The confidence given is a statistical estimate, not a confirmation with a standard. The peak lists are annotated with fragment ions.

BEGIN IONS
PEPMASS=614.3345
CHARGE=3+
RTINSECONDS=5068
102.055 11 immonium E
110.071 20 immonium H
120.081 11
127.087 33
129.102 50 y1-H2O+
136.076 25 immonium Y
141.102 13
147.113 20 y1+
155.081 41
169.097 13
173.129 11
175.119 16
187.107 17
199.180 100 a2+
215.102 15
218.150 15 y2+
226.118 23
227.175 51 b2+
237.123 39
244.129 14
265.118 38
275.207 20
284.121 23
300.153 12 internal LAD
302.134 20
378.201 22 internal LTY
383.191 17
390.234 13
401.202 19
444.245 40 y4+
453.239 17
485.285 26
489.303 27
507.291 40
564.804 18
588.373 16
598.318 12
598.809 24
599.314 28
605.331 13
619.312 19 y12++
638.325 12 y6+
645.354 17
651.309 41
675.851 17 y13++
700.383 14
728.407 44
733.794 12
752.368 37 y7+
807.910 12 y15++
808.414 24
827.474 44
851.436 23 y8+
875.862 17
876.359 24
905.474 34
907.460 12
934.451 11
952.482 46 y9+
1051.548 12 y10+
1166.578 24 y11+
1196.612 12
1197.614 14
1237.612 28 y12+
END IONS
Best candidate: LLTYLADVTVNGHPEAK - 0.99
Precursor mass error: +4.7 ppm
Matched intensity: 39%
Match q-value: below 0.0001
Measured neutral mass: 1839.982 Da
Apparently also in the isolation window: HVVEDAPWPYGLEAGAK/3 at m/z 613.64, with y7+ 645.354, b6+ 651.309, y8+ 808.414, y9+ 905.474

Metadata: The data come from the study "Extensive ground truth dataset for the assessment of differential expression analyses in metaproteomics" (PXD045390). Enzyme used for proteolysis: trypsin. The instrument in this experiment was Orbitrap Exploris 480; ions were fragmented by HCD.